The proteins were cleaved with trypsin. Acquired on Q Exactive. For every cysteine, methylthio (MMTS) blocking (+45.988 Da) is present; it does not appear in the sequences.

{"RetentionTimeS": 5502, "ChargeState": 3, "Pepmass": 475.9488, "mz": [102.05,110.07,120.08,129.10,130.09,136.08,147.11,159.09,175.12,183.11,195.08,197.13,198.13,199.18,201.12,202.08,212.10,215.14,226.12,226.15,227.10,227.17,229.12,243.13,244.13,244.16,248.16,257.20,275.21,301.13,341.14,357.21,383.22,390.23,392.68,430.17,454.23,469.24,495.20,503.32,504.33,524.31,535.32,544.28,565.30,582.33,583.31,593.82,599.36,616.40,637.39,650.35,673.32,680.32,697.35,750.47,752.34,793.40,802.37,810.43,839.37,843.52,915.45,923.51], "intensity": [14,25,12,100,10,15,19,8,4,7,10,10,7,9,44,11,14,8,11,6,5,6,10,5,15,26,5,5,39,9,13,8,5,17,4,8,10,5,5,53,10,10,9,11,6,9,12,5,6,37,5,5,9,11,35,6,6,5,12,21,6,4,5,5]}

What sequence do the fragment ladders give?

Precursor record: m/z 475.9488 | charge 3+ | neutral mass 1424.825 Da.

Here is the y series, read from the C-terminus and starting from water plus a proton (19.018):
y1 147.11: +128.09 = K
y2 275.21: +128.10 = K
y3 390.23: +115.02 = D
y4 503.32: +113.09 = L/I
y5 616.40: +113.08 = L/I
y7 843.52: +227.12 = a gap that may be A + R, or L/I + N, or Q + V (this step gives no order)
MH+ - last y ion: 582.31 = an unassigned stretch

b series, read from the N-terminus, starting from a proton (1.007):
b2 229.12: +228.11 = a gap that may be D + L/I, or E + V, or M + P (this step gives no order)
b3 357.21: +128.09 = K
b5 583.31: +226.10 = a gap that may be E + P (this step gives no order)
b6 697.35: +114.04 = N
b7 810.43: +113.08 = L/I
b8 923.51: +113.08 = L/I

So far the sequence reads [gap 228.11]K[gap 226.10]NLLLDKK, with masses in place of the unread parts. Read L as L or I.

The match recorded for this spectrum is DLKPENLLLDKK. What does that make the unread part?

DL weighs 228.111, for the gap of 228.11.
PE weighs 226.095, for the gap of 226.10.
Calculated mass 1424.824 Da; observed 1424.825 Da.

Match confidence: very strong
Peak identities: 102.05 immonium E, 129.10 y(1)-H2O, 130.09 y(1)-NH3, 147.11 y(1), 199.18 internal-LL-CO, 201.12 a(2), 226.15 internal-KP, 227.10 internal-PE, 227.17 internal-LL, 229.12 b(2), 244.13 internal-DK, 257.20 y(2)-H2O, 275.21 y(2), 341.14 internal-PEN, 357.21 b(3), 390.23 y(3), 454.23 internal-PENL, 469.24 internal-KPEN, 503.32 y(4), 535.32 y(9)^2+, 565.30 b(5)-H2O, 583.31 b(5), 599.36 y(10)^2+, 616.40 y(5), 680.32 b(6)-NH3, 697.35 b(6), 793.40 b(7)-NH3, 810.43 b(7), 843.52 y(7), 923.51 b(8)